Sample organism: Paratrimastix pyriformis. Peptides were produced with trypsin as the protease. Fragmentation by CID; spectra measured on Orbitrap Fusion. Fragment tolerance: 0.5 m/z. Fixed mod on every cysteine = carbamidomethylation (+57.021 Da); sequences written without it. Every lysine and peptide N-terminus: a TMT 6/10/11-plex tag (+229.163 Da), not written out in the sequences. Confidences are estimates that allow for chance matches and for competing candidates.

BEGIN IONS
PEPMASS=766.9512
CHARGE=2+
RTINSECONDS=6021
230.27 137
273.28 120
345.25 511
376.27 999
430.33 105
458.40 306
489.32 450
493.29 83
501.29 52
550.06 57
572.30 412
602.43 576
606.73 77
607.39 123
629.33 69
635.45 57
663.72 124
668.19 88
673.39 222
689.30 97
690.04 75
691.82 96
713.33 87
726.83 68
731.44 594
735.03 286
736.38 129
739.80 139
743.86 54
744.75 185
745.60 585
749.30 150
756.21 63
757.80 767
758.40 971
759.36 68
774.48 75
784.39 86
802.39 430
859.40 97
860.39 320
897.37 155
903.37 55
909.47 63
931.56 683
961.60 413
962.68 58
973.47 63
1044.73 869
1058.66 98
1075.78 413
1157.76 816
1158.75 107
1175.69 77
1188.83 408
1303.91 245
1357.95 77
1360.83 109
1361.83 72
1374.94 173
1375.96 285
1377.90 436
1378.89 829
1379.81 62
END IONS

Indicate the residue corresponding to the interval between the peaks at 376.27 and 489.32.
The residue mass of leucine or isoleucine (L/I) is 113.08, which matches the gap of 113.05.

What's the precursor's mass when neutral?
Take the m/z, subtract 1.00728, multiply what remains by 2, and you get 1531.888 Da.

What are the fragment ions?
y1 +K at 376.27, y2 +I at 489.32, y3 +L at 602.43, y4 +E at 731.44, y5 +E at 860.39, y6 +T at 961.60, y7 +N at 1075.78, y8 +L at 1188.83, b1 +D at 345.25, b2 +L at 458.40, b3 +N at 572.30, b4 +T at 673.39, b5 +E at 802.39, b6 +E at 931.56, b7 +L at 1044.73, b8 +I at 1157.76, y7-NH3 at 1058.66, b5-H2O at 784.39, a2 at 430.33, a5 at 774.48, a6 at 903.37, precursor-H2O^2 at 758.40, y6 M+1 at 962.68, b8 M+1 at 1158.75

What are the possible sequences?
DLNTEELIK, probability 99%

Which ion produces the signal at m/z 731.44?
m/z 731.44 = y4; the last 4 residues (ELIK), charge 1+.

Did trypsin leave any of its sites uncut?
The peptide contains none.

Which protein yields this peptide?
40S ribosomal protein S15-3 (PAPYR_5395, A0ABQ8UHZ8), residues 45 to 53.

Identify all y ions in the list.
y1, y2, y3, y4, y5, y6, y7 and y8.